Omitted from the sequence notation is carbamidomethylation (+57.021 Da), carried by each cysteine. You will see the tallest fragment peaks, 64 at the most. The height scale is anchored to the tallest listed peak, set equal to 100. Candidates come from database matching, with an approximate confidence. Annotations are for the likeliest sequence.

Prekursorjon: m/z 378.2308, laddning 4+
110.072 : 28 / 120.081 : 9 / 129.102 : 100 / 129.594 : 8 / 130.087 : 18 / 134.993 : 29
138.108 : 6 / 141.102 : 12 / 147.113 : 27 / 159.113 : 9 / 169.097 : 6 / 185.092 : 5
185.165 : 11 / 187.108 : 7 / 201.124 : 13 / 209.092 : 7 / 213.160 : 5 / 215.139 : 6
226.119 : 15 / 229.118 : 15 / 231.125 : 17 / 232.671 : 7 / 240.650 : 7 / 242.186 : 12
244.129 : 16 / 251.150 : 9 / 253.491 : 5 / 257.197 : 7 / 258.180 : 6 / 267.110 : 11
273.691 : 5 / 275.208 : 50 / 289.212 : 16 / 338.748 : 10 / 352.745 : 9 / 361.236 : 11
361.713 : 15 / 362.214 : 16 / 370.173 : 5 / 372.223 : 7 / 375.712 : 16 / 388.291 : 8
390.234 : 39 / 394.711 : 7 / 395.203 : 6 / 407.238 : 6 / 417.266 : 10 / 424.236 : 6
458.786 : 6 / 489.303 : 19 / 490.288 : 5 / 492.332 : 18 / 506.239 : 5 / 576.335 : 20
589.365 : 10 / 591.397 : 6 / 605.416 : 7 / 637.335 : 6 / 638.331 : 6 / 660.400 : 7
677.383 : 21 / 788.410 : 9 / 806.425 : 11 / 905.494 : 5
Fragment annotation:
ion	m/z
y1+	147.113
y2+	275.208
y2++	138.108
y3+	390.234
y4+	489.303
y5+	576.335
y6+	677.383
y7+	806.425
y8+	905.494
b2+	242.186
b4+	492.332
b5+	605.416
b6++	352.745
b7++	417.266
y1-H2O+	129.102
y1-NH3+	130.087
y2-H2O+	257.197
y2-NH3+	258.180
y2-NH3++	129.594
y3-H2O+	372.223
y3-NH3++	187.108
y7-H2O+	788.410
y7-H2O++	394.711
y7-NH3++	395.203
b3-H2O+	361.236
b8-H2O++	458.786
internal LV-CO	185.165
internal VE-CO	201.124
internal LV	213.160
internal VE	229.118
internal DK	244.129
internal HL	251.150
imm(H)	110.072
Candidate: LKHLLVETSVDKK
Chance of being right: 0.99
Calculated monoisotopic mass: 1508.8926 Da | Matched intensity: 65% | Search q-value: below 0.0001 | Precursor neutral mass: 1508.894 Da | Residues whose order the peaks leave open: L1-K2, H3-L4

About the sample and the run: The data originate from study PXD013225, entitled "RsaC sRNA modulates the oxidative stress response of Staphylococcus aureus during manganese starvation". This sample is of Staphylococcus aureus origin. Cytoplasmic protein extracts from cells grown 6 h, trypsin digestion, label-free spectral count nanoLC-MS/MS (TripleTOF 5600 or Q Exactive), in triplicate. The sample: material: cytoplasmic proteins; method: label-free nanoLC-MS/MS. The protease here was trypsin.